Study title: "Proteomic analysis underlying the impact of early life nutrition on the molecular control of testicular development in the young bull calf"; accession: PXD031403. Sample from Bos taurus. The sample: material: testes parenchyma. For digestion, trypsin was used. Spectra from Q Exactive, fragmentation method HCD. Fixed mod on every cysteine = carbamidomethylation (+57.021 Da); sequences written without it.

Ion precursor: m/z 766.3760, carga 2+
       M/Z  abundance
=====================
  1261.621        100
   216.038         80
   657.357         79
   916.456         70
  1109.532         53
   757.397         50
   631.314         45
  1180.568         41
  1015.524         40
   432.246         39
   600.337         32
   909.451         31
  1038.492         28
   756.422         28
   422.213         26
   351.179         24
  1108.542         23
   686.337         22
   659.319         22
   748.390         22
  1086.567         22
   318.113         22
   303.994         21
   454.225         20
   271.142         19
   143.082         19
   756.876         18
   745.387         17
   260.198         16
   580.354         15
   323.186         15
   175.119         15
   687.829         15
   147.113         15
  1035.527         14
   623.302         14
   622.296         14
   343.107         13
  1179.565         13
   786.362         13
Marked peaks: 147.113 [y1], 260.198 [y2], 1035.527 [y9], 1261.621 [y11], 631.314 [y11++], 143.082 [b2], 271.142 [b3], 686.337 [y12-H2O++]
Peptide call: AAQPETTEEVTDLK (90%)
Modifications: none
Monoisotopic mass: 1530.7413 Da
Precursor mass error: -2.5 ppm
Bonds covered: 5 of 13
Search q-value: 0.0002
Protein match: Shootin-1 (SHTN1, A0A3Q1MCX8)
Residues: 394-407
Protein's organism: Bos taurus
Residues whose order the peaks leave open: P4-E5, T6-D12
Probably mixed in: MADEAVCVGPAPTSK/2 at m/z 766.86, with 318.113 [b3], 432.246 [y4], 600.337 [y6], 657.357 [y7], 916.456 [y9], 1015.524 [y10], 1086.567 [y11]